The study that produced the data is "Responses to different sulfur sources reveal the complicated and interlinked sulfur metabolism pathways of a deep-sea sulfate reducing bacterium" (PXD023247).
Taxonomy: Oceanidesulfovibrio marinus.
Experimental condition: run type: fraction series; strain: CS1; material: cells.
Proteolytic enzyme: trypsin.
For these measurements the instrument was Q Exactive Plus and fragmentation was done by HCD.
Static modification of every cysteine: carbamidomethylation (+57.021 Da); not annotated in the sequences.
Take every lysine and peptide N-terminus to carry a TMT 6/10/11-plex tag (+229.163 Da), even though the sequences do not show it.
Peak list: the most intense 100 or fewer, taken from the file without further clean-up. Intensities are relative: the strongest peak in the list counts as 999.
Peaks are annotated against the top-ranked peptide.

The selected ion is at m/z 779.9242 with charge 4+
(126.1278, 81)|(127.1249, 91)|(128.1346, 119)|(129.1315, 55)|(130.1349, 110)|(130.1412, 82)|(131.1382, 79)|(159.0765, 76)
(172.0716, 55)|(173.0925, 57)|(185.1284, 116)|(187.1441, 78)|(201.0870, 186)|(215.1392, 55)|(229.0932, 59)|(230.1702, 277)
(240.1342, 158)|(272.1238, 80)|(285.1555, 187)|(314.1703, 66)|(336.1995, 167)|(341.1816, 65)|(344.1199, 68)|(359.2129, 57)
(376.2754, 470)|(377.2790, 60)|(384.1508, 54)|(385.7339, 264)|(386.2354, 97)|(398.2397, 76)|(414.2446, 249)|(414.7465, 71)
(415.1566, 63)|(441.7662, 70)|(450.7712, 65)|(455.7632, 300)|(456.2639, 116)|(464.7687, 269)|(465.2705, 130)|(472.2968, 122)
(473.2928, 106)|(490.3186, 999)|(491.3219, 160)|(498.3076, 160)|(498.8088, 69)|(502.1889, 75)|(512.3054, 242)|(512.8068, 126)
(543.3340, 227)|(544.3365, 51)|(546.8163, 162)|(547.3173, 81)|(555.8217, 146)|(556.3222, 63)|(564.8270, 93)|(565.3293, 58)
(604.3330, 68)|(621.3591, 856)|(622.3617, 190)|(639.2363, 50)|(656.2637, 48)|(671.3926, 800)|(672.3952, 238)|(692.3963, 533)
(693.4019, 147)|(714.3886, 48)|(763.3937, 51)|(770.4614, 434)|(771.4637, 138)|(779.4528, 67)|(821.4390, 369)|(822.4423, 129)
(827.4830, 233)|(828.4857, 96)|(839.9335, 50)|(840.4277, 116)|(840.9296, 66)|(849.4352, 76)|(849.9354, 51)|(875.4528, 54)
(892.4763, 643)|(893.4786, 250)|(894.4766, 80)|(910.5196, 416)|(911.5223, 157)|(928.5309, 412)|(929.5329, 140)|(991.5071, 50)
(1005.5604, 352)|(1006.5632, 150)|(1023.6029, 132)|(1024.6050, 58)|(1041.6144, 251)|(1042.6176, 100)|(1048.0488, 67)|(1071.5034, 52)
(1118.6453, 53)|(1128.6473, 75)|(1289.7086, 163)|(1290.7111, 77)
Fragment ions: y1 +K = 376.2754, y2 +N = 490.3186, y3 +M = 621.3591, y4 +A = 692.3963, y5 +E = 821.4390, y6 +A = 892.4763, y7 +I = 1005.5604, y8 +I = 1118.6453, y10 +GN = 1289.7086, b1 +E = 359.2129, b2 +I = 472.2968, b3 +A = 543.3340, b4 +Q = 671.3926, b5 +V = 770.4614, b6 +G = 827.4830, b7 +T = 928.5309, b8 +I = 1041.6144, b9 +S = 1128.6473, y2-17 = 473.2928, y3-17 = 604.3330, y6-17 = 875.4528, b7-18 = 910.5196, b8-18 = 1023.6029, int GT = 159.0765, int GN = 172.0716, int AT = 173.0925, int IA = 185.1284, int TI-28 = 187.1441, int AE = 201.0870, int TI = 215.1392, int NN = 229.0932, int AEA = 272.1238, int QVG = 285.1555, int IAE = 314.1703, int NND = 344.1199, int IGNI = 398.2397, int ANND = 415.1566, cleaved tag = 230.1702, reporter ion = 126.1278, reporter ion = 127.1249, reporter ion = 128.1346, reporter ion = 129.1315, reporter ion = 130.1349, reporter ion = 130.1412, reporter ion = 131.1382, y1+i = 377.2790, y2+i = 491.3219, b3+i = 544.3365, y3+i = 622.3617, b4+i = 672.3952, y4+i = 693.4019, b5+i = 771.4637, y5+i = 822.4423, b6+i = 828.4857, y6+i = 893.4786, y6+2i = 894.4766, b7-18+i = 911.5223, b7+i = 929.5329, y7+i = 1006.5632, b8-18+i = 1024.6050, b8+i = 1042.6176, y10+i = 1290.7111
First choice: EIAQVGTISANNDATIGNIIAEAMNK - firm
Calculated mass: 3115.6589 Da
Share of listed intensity explained: 75%
Bonds covered: 18 of 25
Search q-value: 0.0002
Taxon: Oceanidesulfovibrio marinus
Observed mass: 3115.668 Da
Residues the ladder does not order: A10-I16, G17-N18